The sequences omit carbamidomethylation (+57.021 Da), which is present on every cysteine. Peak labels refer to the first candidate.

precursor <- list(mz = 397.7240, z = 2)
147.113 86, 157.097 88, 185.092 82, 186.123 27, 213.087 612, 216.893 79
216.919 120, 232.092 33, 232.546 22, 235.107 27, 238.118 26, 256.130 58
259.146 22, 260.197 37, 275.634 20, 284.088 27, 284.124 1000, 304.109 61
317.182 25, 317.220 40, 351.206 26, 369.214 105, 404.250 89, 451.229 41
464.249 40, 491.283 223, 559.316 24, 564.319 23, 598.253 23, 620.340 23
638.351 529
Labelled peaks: y1 +K at 147.113, y2 +L at 260.197, y3 +G at 317.220, y4 +S at 404.250, y5 +S at 491.283, y6 +F at 638.351, y7^2 +V at 369.214, b2 +GV at 157.097, y6-18 at 620.340, SSG internal at 232.092
Peptide: GVFSSGLK [very strong, 99%]
Formula: C36H59N9O11; Theoretical neutral mass: 793.4334 Da; Explained intensity: 34%; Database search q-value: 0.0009; Neutral mass: 793.433 Da; Order not shown by the fragments: none

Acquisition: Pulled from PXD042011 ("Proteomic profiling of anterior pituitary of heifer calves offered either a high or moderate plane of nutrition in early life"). organism=Bos taurus. Experimental condition: material: anterior pituitary; treatment: high plane of nutrition; time: 21 weeks of age. The digestion used trypsin. Spectra from Q Exactive HF, fragmentation method HCD.